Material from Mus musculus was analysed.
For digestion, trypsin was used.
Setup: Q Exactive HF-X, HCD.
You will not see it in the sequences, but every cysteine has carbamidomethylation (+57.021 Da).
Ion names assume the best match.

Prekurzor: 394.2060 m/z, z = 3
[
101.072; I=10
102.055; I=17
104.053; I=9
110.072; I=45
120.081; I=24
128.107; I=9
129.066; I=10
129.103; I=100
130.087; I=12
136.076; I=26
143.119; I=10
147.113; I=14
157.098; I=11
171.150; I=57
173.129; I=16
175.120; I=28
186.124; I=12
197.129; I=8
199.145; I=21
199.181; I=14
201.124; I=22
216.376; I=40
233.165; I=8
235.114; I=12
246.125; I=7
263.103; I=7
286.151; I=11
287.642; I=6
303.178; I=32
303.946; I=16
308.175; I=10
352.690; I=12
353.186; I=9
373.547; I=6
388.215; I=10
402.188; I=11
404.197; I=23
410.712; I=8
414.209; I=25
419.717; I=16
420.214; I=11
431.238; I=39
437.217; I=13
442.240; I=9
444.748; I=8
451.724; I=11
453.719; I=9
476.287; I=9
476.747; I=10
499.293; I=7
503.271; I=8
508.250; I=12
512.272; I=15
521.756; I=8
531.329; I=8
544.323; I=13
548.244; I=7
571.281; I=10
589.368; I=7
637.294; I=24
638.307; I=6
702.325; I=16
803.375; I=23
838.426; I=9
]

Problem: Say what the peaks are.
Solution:
y1: 175.120
y2: 303.178
y3: 431.238
y4: 544.323
b3: 308.175
b4: 437.217
b5: 508.250
b6: 637.294
y2-NH3: 286.151
y3-NH3: 414.209
a2: 143.119
imm. Q: 101.072
imm. E: 102.055
imm. H: 110.072

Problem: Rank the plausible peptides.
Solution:
#1 GLHEAELQQR 99%

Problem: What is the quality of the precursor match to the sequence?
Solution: The deviation from the calculated m/z of 394.2072 is -2.9 ppm.

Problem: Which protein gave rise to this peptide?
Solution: Centrosomal protein of 131 kDa (Cep131, Q62036), residues 708 to 717.

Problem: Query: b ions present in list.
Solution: b3, b4, b5 and b6.